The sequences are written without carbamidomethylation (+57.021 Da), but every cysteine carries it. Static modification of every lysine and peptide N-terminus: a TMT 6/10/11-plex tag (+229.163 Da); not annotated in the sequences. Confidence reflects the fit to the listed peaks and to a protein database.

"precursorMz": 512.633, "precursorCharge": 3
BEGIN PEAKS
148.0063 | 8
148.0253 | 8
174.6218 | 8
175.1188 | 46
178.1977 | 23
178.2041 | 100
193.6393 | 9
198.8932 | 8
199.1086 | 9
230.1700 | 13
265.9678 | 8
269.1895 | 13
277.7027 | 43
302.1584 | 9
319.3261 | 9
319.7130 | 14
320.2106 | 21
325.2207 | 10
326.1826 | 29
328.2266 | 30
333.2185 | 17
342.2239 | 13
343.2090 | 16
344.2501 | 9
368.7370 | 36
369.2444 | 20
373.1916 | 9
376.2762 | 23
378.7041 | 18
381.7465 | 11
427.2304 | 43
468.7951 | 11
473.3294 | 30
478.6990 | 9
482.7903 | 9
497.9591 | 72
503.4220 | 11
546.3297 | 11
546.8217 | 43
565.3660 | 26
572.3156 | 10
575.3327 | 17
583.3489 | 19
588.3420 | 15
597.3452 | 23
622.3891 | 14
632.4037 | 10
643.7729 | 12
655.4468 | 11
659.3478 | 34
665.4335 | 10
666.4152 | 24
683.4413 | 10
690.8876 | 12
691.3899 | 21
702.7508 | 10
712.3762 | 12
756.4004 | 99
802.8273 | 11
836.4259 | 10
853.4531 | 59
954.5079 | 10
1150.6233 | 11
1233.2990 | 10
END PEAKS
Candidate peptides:
#1 RPVTPPSQTPAR [0.99]
Formula: C64[13C]4H115N20[15N]O19
Calculated mass: 1534.8783 Da
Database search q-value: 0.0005
Source protein: U5 small nuclear ribonucleoprotein TSSC4 (Tssc4, Q9JHE7)
Species: Mus musculus
Neutral mass: 1534.877 Da
Labelled peaks: y_1 175.1188; y_3 343.2090; y_5 572.3156; y_6 659.3478; y_7 756.4004; y_7++ 378.7041; y_8 853.4531; y_8++ 427.2304; y_9 954.5079; y_11 1150.6233; b_1++ 193.6393; b_4 683.4413; b_4++ 342.2239; b_7++ 482.7903; b_8++ 546.8217; b_9++ 597.3452; y_3-NH3 326.1826; y_8-NH3 836.4259; b_3-NH3 565.3660; b_4-H2O 665.4335; b_4-NH3 666.4152; b_4-H2O++ 333.2185; b_5-H2O++ 381.7465; b_9-H2O++ 588.3420; a_4 655.4468; int. TP 199.1086; intact tag 230.1700

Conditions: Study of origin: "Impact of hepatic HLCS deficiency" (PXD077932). The biological material was derived from Mus musculus. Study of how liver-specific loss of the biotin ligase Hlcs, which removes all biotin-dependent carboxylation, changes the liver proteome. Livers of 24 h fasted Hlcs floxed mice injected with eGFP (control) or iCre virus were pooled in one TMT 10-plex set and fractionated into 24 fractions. Sample details: run type: fraction series; material: liver; genotype: Hlcs floxed; time: 24 h fasted; tmt mix: eGFP-injected control and iCre-injected Hlcs liver knockout; fraction: 22. The digesting enzyme was trypsin. Acquisition: HCD on Orbitrap Fusion Lumos.